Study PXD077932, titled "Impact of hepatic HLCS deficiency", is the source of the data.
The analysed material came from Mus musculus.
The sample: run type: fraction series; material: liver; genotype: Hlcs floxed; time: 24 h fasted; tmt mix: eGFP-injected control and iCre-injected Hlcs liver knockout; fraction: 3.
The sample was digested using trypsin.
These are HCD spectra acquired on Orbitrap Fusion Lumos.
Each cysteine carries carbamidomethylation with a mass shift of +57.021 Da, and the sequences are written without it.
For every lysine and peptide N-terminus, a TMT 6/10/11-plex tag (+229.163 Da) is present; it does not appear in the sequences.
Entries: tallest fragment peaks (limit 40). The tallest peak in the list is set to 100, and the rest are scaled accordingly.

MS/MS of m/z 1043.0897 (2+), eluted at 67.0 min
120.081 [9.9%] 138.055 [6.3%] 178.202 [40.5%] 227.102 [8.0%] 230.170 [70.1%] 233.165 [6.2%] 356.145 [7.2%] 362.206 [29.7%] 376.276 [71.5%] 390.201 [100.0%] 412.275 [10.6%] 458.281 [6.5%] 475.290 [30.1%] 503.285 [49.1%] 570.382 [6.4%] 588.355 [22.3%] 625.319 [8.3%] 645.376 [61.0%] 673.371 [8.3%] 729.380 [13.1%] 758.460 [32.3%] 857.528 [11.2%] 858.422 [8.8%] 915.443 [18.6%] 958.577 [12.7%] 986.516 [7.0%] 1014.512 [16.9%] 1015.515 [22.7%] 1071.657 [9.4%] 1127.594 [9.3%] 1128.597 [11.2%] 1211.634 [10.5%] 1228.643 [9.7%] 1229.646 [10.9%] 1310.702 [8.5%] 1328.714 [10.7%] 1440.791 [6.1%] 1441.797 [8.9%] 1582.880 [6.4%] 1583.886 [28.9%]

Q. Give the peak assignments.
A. y1 (376.276), y3 (588.355), y4 (645.376), y5 (758.460), y6 (857.528), y7 (958.577), y8 (1071.657), y13 (1582.880), b1 (390.201), b2 (503.285), b4 (729.380), b5 (858.422), b6 (915.443), b7 (1014.512), b8 (1127.594), b9 (1228.643), b11 (1440.791), a1 (362.206), a2 (475.290), a7 (986.516), int. PE (227.102), int. PEE (356.145), int. PEEGVL (625.319), intact tag (230.170), b8 isotope (1128.597), b9 isotope (1229.646), b11 isotope (1441.797)

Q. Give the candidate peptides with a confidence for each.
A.
* CIPEEGVLTVLGPDK: very high

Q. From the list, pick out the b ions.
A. b1, b2, b4, b5, b6, b7, b8, b9 and b11.

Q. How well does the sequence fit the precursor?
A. m/z (calc) = 1043.0869; error = +2.6 ppm.

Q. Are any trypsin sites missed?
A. Missed cleavages: none.